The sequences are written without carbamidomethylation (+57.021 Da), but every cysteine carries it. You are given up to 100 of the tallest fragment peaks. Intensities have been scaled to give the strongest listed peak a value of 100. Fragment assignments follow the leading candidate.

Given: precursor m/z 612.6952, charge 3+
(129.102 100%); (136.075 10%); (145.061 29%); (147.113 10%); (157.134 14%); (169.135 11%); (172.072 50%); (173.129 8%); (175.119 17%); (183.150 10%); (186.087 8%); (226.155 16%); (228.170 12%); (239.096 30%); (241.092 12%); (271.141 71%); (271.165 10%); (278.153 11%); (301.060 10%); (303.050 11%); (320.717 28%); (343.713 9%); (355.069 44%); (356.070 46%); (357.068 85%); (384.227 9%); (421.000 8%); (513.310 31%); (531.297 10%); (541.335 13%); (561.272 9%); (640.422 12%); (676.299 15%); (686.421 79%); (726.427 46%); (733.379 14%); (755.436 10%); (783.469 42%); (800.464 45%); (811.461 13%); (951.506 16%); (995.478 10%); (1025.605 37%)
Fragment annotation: {"175.119": "y1", "686.421": "y6", "343.713": "y6++", "800.464": "y7", "1025.605": "y9", "513.310": "y9++", "783.469": "y14++", "172.072": "b2", "271.141": "b3", "384.227": "b4", "811.461": "b8"}
Call: NGVIAIKDPKNPLTSLR (90%)
Elemental formula: C81H142N24O24
Monoisotopic mass: 1835.0629 Da
Precursor error: +0.5 ppm
Bonds covered: 7 of 16
From protein: Lipoprotein (CCNA_02747, A0A0H3CD03)
Protein positions: 153-169
Protein's organism: Caulobacter vibrioides
Residues whose order the peaks leave open: N1-G2, A5-D8, P9-K10, P12-L16

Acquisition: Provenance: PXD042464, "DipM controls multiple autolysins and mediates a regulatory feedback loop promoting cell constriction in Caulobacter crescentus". The sample was sourced from Caulobacter vibrioides. Formaldehyde-crosslinked cells grown in M2G with xylose were lysed (French press, Triton X-100), anti-FLAG magnetic bead pull-down, on-bead trypsin digestion, C18 cleanup, LC-MS/MS on Q Exactive Plus. Sample conditions: strain: NA1000 derivative; material: cells; extract: anti-FLAG co-immunoprecipitation after formaldehyde crosslinking. The protease used was trypsin. Setup: Q Exactive Plus, HCD.